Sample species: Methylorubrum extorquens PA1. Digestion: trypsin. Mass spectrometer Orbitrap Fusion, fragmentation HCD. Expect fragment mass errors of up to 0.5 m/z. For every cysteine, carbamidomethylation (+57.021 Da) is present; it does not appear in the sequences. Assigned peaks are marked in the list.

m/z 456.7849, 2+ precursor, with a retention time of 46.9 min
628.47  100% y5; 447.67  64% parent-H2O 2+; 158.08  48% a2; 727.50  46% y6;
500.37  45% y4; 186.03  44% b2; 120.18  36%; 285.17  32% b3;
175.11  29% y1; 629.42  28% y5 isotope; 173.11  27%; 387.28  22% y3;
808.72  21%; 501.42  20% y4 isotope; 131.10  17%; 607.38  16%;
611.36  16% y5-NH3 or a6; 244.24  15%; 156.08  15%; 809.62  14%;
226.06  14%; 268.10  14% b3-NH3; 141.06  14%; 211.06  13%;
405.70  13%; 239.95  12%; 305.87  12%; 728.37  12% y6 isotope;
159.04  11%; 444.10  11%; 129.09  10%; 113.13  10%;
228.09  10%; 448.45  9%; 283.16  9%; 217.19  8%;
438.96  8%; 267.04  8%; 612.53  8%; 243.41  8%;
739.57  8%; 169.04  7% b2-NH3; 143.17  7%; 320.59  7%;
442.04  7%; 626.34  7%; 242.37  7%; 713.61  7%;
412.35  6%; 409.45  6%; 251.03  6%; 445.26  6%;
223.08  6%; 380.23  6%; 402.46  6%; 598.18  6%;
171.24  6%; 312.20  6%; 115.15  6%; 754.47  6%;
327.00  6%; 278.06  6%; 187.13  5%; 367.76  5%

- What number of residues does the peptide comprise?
  The peptide is 8 residues long.

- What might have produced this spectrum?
  NAVQLLVR
Probability: 99%

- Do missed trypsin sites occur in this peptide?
  None were missed.

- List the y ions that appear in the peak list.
  y1, y3, y4, y5 and y6.